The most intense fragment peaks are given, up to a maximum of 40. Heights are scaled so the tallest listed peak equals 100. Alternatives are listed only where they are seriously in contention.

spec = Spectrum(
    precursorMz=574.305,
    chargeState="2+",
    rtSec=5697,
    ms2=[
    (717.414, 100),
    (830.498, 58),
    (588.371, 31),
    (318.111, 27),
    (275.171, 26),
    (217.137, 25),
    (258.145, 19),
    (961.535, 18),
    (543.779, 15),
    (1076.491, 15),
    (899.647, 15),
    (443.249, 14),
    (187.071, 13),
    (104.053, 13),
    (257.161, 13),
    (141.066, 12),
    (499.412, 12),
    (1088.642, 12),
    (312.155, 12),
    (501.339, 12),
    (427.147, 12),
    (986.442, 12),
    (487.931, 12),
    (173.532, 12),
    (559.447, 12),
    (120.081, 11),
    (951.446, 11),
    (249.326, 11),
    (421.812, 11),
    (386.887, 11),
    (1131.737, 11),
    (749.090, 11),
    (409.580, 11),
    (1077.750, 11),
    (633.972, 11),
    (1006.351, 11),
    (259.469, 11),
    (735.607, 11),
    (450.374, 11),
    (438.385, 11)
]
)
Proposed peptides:
1) ADMLESLIQK (prob. 99%)
Share of listed intensity explained: 50%
Backbone bonds with an ion: 6 of 9
Neutral mass: 1146.595 Da
Stretches of unproven order: A1-D2, Q9-K10
Assigned peaks: 717.41 (y6), 830.50 (y7), 588.37 (y5), 318.11 (b3), 275.17 (y2), 258.15 (y2-NH3), 961.54 (y8), 443.25 (int. LESL), 187.07 (b2), 104.05 (immonium M), 257.16 (y2-H2O), 501.34 (y4)

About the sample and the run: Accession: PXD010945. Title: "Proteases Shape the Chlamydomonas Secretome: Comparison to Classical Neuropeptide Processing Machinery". Species of origin: Chlamydomonas reinhardtii. Recorded for this sample: material: soluble secretome of mating gametes; extract: SDS-PAGE gel slice, tryptic digest. The digestion used trypsin. Tandem mass spectra were obtained on Orbitrap Fusion.